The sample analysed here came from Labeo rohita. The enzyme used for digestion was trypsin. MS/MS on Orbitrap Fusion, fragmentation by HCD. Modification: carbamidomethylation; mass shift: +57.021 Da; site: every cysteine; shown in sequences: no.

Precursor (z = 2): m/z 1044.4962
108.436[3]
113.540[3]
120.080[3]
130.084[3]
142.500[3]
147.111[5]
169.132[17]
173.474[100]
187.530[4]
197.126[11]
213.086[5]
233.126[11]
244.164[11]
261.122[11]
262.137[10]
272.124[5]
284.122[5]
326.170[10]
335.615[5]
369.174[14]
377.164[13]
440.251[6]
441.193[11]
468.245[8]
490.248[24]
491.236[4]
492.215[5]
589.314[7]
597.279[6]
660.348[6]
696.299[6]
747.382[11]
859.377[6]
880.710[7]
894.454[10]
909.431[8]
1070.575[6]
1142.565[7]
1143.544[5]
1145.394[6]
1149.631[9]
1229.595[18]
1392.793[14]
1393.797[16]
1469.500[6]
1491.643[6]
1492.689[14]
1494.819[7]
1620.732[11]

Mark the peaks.
147.111 [y(1) +K]; 262.137 [y(2) +D]; 377.164 [y(3) +D]; 490.248 [y(4) +I]; 589.314 [y(5) +V]; 660.348 [y(6) +A]; 747.382 [y(7) +S]; 894.454 [y(8) +F]; 1142.565 [y(10) +TF]; 1229.595 [y(11) +S]; 1620.732 [y(14) +EDF]; 272.124 [b(3) +VGD]; 369.174 [b(4) +P]; 468.245 [b(5) +V]; 597.279 [b(6) +E]; 859.377 [b(8) +DF]; 130.084 [y(1)-NH3]; 440.251 [a(5)]; 326.170 [PVE internal]; 441.193 [DPVE internal]; 120.080 [immonium F]

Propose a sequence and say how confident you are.
VGDPVEDFSTFFSAVIDDK 99%

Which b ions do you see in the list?
b3, b4, b5, b6 and b8.

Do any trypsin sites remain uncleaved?
None were missed.

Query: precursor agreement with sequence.
A theoretical m/z of 1044.4940 puts the error at +2.1 ppm.

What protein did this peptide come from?
Multifunctional fusion protein (H4Q32_023163, A0ABQ8M9U9), residues 423 to 441.